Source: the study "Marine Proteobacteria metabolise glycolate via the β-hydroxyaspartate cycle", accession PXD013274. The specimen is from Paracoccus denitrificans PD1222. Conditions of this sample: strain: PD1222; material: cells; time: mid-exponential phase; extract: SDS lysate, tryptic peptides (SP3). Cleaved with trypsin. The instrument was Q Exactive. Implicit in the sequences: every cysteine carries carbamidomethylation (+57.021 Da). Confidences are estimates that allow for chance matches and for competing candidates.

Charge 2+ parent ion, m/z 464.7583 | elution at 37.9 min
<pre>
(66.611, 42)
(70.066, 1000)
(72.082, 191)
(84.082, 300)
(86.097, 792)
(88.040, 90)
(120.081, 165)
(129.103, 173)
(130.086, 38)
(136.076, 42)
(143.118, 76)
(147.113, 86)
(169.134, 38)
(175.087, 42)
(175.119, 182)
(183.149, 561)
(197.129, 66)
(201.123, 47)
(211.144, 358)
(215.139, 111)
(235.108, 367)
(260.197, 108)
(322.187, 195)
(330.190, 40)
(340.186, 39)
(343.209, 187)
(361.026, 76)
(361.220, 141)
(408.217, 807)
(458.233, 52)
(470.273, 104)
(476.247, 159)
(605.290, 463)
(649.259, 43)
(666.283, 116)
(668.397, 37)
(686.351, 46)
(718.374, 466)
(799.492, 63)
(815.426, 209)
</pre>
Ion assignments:
* 175.119 = y1
* 361.220 = y3
* 476.247 = y4
* 605.290 = y5
* 718.374 = y6
* 815.426 = y7
* 408.217 = y7 2+
* 211.144 = b2
* 343.209 = y3-H2O
* 458.233 = y4-H2O
* 183.149 = a2
* 340.186 = internal PLE
* 70.066 = immonium P
* 72.082 = immonium V
* 86.097 = immonium L/I
* 88.040 = immonium D
Likeliest peptide: LPLEDVSR
Reliability: 99%
Competing matches: none close
Modified residues: none; Calculated mass: 927.5025 Da; Intensity explained: 70%; Cleavages seen: 6 of 7; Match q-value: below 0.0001; Protein's organism: Paracoccus denitrificans; Precursor neutral mass: 927.502 Da; Order not fixed by the main ion series: V6-S7